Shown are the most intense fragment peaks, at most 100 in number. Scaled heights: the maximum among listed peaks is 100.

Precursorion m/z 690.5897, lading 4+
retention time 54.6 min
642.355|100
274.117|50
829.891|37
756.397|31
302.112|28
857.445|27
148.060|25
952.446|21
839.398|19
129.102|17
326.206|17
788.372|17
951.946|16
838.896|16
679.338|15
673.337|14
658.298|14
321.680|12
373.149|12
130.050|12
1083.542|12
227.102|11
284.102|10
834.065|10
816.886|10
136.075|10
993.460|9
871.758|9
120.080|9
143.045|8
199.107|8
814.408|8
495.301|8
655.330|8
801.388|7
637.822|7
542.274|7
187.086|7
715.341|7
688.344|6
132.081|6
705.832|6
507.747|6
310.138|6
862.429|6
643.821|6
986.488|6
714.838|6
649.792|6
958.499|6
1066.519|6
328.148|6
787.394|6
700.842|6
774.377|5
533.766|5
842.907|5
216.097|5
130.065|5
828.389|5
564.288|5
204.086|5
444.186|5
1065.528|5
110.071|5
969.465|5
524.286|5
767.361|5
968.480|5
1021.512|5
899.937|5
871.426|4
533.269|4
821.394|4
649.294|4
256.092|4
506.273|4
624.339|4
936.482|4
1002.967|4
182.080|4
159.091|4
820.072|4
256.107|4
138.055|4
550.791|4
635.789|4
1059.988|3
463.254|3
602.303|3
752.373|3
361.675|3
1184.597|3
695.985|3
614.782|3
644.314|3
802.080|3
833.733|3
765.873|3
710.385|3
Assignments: 148.060 = y1, 642.355 = y6, 321.680 = y6++, 756.397 = y7, 857.445 = y8, 986.488 = y9, 1083.542 = y10, 542.274 = y10++, 820.072 = y22+++, 302.112 = b2, 373.149 = b3, 444.186 = b4, 614.782 = b10++, 658.298 = b11++, 714.838 = b12++, 788.372 = b13++, 838.896 = b14++, 951.946 = b16++, 833.733 = b22+++, 871.426 = b23+++, 130.050 = y1-H2O, 624.339 = y6-H2O, 968.480 = y9-H2O, 969.465 = y9-NH3, 1065.528 = y10-H2O, 1066.519 = y10-NH3, 533.269 = y10-H2O++, 1021.512 = y18-NH3++, 284.102 = b2-H2O, 649.294 = b11-H2O++, 705.832 = b12-H2O++, 829.891 = b14-H2O++, 993.460 = b17-H2O++, 274.117 = a2, 199.107 = int. TP, 216.097 = int. TN, 227.102 = int. EP, 310.138 = int. TPE-H2O, 328.148 = int. TPE, 495.301 = int. PRAGL, 110.071 = Imm-H, 120.080 = Imm-F, 159.091 = Imm-W, 533.766 = y10-H2O++ iso1, 649.792 = b11-H2O++ iso1, 715.341 = b12++ iso1, 839.398 = b14++ iso1, 871.758 = b23+++ iso1, 952.446 = b16++ iso1
First choice: DWAAQEPHRHSIFTPETNPRAGLE
Confidence: 99%
Modified residues: none | Chemical formula: C121H179N37O38 | Precursor error: +3.1 ppm | Bond coverage: 14 of 23 | Source protein: Plasminogen (PLG, P00747) | Organism: Homo sapiens

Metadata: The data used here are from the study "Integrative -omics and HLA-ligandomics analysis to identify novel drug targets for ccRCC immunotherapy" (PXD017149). The specimen is from Homo sapiens. Sample details: material: tumor tissue; clinical group: clear cell renal cell carcinoma; extract: HLA class II peptides (Tü39 and L243 immunoprecipitation). The analysis was done without digesting the sample with a protease. Instrument: LTQ Orbitrap (fragmentation by HCD).